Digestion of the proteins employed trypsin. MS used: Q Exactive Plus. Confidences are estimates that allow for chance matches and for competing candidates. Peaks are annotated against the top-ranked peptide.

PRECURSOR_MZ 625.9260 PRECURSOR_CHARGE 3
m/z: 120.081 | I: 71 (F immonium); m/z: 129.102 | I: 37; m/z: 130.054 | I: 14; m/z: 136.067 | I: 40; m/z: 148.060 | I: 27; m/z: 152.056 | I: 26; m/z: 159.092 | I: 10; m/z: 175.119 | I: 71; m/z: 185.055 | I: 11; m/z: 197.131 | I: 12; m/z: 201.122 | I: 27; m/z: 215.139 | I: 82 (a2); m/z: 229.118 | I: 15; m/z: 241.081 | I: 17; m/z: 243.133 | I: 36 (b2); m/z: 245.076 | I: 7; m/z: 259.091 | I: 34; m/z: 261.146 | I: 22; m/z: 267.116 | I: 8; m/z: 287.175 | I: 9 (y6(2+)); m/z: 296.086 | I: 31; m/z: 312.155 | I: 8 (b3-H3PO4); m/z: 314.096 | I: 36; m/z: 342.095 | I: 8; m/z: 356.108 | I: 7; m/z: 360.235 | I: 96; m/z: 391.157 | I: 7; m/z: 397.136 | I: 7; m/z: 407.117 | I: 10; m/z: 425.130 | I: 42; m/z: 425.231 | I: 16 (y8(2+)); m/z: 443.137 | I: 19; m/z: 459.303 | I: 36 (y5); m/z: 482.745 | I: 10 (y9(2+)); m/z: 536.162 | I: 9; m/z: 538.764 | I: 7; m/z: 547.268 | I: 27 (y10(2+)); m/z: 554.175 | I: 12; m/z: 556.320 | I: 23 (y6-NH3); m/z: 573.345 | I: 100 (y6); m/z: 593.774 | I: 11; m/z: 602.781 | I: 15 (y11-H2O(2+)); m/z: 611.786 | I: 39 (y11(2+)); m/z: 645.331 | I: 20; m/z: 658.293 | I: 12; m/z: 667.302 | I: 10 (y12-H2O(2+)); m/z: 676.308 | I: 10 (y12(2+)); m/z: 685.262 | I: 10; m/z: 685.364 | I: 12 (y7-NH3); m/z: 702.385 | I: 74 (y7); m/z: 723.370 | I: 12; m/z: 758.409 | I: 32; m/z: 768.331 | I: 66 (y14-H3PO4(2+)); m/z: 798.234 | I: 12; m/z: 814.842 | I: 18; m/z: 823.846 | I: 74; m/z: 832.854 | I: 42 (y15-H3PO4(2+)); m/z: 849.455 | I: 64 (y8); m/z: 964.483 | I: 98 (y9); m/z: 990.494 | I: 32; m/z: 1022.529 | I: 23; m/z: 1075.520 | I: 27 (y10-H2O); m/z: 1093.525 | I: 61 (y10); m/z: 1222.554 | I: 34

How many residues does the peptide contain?
Peptide length = 16 residues.

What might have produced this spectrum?
IES(ph)DEEEDFENVGKVG
Estimated confidence: highly likely, 90%

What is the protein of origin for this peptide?
Remodeling and spacing factor 1 (RSF1, Q96T23), residues 1343 to 1358.